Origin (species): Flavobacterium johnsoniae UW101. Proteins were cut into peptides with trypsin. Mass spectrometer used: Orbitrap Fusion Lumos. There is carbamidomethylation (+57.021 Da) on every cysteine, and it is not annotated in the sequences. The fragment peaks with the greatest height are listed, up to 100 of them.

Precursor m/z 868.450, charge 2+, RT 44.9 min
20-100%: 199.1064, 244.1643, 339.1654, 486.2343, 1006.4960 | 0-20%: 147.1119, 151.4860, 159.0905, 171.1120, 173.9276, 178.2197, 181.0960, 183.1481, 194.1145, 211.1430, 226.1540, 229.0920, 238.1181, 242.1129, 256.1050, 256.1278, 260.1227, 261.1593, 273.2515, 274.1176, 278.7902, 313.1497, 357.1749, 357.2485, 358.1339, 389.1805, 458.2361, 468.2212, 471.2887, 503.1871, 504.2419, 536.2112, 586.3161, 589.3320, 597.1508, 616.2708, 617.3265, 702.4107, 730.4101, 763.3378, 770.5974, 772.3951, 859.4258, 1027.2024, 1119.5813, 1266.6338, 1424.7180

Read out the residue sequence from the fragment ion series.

Precursor: m/z 868.450; charge: 2+; neutral mass: 1734.885 Da.

y ions read from the C-terminal end; the starting point is water plus a proton (19.018):
y1 147.1119: +128.0941 = K
y2 244.1643: +97.0524 = P
y3 357.2485: +113.0842 = L/I
y4 471.2887: +114.0402 = N
y5 586.3161: +115.0274 = D
y6 772.3951: +186.0790 = W
y7 859.4258: +87.0307 = S
y8 1006.4960: +147.0702 = F
y9 1119.5813: +113.0853 = L/I
y10 1266.6338: +147.0525 = F
y12 1424.7180: +158.0842 = a gap consistent with A + S, or G + T
Step from the last y ion to MH+: 311.17 = residues not identified by this step

The b ladder begins at 1.007 (a proton) and is read from the N-terminus:
b2 211.1430: +210.1357 = a gap consistent with L/I + P
b ion 617.3265: +406.1835 = residues not identified by this step
b ion 730.4101: +113.0836 = L/I

Given the precursor mass, the b ion at 211.1430 and the y ion at 1424.7180 break bonds that are 101.04 apart: T

Result: [210.1357 Da]T[158.0842 Da]FLFSWDNLPK, incomplete where a mass is shown. Mass does not tell L from I, so L stands for either.

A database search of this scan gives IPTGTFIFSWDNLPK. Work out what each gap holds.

- IP: calculated 210.137, observed 210.1357
- GT: calculated 158.069, observed 158.0842
Calculated mass 1734.898 Da; observed 1734.885 Da.

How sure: very strong
Fragment assignments: y1 (147.11), y2 (244.16), y3 (357.25), y4 (471.29), y5 (586.32), y6 (772.40), y7 (859.43), y8 (1006.50), y9 (1119.58), y10 (1266.63), y12 (1424.72), b2 (211.14), b6 (617.33), b7 (730.41), y2-H2O (226.15), a2 (183.15), a6 (589.33), a7 (702.41), PT-CO internal (171.11), PT-H2O internal (181.10), PT internal (199.11), PTG-H2O internal (238.12), TGT-H2O internal (242.11), SW-H2O internal (256.11), PTG internal (256.13), TGT internal (260.12), FI internal (261.16), SW internal (274.12), PTGT internal (357.17), SWDN internal (503.19), PTGTF internal (504.24), FSWD internal (536.21), imm W (159.09)